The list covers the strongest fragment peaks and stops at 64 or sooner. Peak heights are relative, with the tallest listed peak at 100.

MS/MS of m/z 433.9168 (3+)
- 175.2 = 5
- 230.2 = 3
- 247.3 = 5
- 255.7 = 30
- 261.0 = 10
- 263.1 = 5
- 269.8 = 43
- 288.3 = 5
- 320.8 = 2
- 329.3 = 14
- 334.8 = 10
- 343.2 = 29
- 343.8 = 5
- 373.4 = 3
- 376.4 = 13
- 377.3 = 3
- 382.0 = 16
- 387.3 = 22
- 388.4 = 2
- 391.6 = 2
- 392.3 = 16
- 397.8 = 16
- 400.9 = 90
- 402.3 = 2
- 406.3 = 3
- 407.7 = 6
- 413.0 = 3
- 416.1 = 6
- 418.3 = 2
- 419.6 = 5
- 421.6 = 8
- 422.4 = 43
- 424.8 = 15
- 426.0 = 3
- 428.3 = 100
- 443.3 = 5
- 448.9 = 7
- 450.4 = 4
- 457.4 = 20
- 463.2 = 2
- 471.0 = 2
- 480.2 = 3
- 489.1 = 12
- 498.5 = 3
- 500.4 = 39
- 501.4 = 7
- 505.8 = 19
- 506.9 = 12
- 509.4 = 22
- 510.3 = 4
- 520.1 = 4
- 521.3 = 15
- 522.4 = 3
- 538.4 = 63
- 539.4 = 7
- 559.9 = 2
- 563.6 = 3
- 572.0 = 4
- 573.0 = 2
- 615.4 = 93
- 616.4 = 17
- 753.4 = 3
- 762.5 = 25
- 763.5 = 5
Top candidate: (+229.16)-GNHFDIVIR
Confidence in the match: firm
Calculated mass: 1298.7298 Da
Bonds covered: 7 of 8
Neutral mass: 1298.729 Da
Residues whose order the peaks leave open: G1-N2
Ions assigned: 175.2 y1; 269.8 b3(2+); 288.3 y2; 343.2 b4(2+); 382.0 y6(2+); 387.3 y3; 388.4 y3 M+1; 400.9 b5(2+); 428.3 precursor-18(3+); 450.4 y7(2+); 457.4 b6(2+); 500.4 y4; 501.4 y4 M+1; 521.3 b3-17; 522.4 b3-17 M+1; 538.4 b3; 539.4 b3 M+1; 615.4 y5; 616.4 y5 M+1; 762.5 y6; 763.5 y6 M+1

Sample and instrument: Organism: Homo sapiens. The proteins had been digested by trypsin. The instrument was Orbitrap Fusion Lumos, and the fragmentation method was CID. Fragments were measured at unit resolution, so match them within 0.5 m/z.